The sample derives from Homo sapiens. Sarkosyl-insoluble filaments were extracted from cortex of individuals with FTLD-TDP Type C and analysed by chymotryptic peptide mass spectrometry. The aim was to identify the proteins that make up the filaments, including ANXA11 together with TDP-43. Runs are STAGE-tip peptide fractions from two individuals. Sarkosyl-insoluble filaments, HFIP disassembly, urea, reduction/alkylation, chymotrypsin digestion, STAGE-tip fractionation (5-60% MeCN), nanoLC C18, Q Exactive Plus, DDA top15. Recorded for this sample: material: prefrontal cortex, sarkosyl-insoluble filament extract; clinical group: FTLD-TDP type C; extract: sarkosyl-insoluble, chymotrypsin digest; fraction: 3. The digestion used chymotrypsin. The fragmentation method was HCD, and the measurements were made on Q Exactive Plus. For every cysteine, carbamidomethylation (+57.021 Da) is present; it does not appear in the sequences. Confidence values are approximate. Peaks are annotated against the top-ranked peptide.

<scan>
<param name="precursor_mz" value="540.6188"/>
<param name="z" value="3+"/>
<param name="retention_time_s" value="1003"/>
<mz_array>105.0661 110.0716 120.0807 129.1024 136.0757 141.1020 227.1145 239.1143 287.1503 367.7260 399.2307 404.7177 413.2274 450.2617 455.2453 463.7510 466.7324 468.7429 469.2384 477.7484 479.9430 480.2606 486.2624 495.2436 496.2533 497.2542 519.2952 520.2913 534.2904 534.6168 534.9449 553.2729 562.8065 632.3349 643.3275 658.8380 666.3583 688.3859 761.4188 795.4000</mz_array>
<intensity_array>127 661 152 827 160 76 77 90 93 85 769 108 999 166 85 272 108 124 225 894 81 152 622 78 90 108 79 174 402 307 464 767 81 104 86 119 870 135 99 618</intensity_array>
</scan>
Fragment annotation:
mz,ion
110.0716,H immonium
120.0807,F immonium
136.0757,Y immonium
287.1503,b2-NH3
404.7177,b7-NH3++
413.2274,b7++
466.7324,y8++
468.7429,b8-H2O++
469.2384,b8-NH3++
477.7484,b8++
495.2436,y9++
496.2533,y4
534.2904,b9++
534.6168,precursor-H2O+++
534.9449,precursor-NH3+++
553.2729,y5
562.8065,b10++
658.8380,y12++
666.3583,y6
688.3859,b6
795.4000,y7
Suggested sequence: FRKAQGHELGASRY, probability 0.99
Modified residues: none | Elemental formula: C71H110N24O20 | Precursor mass error: +1.1 ppm | Cleavages seen: 7 of 13 | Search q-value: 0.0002 | Protein's organism: Homo sapiens | Observed mass: 1618.835 Da